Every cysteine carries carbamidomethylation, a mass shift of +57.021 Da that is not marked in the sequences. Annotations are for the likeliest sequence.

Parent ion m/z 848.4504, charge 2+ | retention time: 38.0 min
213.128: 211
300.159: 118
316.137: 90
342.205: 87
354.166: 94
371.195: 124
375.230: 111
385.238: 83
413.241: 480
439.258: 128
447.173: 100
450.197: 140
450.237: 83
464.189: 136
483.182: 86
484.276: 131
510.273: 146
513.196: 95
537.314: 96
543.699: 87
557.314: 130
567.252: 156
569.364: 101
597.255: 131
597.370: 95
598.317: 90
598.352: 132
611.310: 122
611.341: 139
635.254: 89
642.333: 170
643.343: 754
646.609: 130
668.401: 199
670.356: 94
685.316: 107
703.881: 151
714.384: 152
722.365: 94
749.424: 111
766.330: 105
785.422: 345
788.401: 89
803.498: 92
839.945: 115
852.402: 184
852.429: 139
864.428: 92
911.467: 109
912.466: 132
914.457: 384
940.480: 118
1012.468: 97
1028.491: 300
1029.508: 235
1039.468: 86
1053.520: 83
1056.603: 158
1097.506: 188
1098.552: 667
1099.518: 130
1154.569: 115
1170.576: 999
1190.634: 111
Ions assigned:
  643.343 y5
  714.384 y6
  785.422 y7
  914.457 y8
  1028.491 y9
  1099.518 y10
  1170.576 y11
  642.333 y12 2+
  300.159 b3
  413.241 b4
  597.370 b6
  668.401 b7
  911.467 b9
  569.364 a6
  839.945 parent-NH3 2+
  342.205 internal-DLL
Proposed peptide: IADLLAANEAAPELER (99%)
Mods: none
Formula: C73H122N20O26
Theoretical neutral mass: 1694.8839 Da
Error: +1.4 ppm
Explained intensity: 42%
Cleavages seen: 9 of 15

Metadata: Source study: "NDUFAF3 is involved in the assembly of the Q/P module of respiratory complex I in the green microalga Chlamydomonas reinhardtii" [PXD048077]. The sample material stems from Chlamydomonas reinhardtii. Proteolytic enzyme: trypsin. Analysis was carried out on Q Exactive.